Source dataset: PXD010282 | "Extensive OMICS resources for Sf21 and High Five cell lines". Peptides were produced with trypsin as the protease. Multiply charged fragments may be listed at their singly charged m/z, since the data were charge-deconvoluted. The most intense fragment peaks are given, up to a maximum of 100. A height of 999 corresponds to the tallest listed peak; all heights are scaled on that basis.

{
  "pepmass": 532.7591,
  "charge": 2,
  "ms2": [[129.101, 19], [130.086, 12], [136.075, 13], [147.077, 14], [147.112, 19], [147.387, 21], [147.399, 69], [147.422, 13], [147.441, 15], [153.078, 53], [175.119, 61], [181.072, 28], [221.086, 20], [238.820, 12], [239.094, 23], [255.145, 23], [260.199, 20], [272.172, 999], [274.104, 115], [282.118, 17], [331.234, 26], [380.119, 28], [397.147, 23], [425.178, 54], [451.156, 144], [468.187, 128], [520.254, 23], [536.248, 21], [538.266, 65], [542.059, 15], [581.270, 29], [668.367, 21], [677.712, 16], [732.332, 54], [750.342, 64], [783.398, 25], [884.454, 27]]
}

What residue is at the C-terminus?
Arginine, i.e. R.

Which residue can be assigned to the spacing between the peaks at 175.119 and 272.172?
The residue matching the gap of 97.053 is proline (P), residue mass 97.053.

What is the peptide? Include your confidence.
(+43.01)-HTDAIPDPR (0.90)

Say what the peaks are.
[(272.172, "y2"), (468.187, "b4"), (175.119, "y1"), (153.078, "a1"), (581.270, "b5"), (181.072, "b1"), (884.454, "y8"), (783.398, "y7"), (397.147, "b3"), (255.145, "y2-NH3"), (668.367, "y6"), (282.118, "b2")]

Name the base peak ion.
Peak m/z 272.172 -> y2: the last 2 residues (PR), charge 1+.

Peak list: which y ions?
y1, y2, y6, y7 and y8.

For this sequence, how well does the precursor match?
The calculated m/z equals 532.7596; accordingly, the error equals -1.0 ppm.

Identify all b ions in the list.
b1, b2, b3, b4 and b5.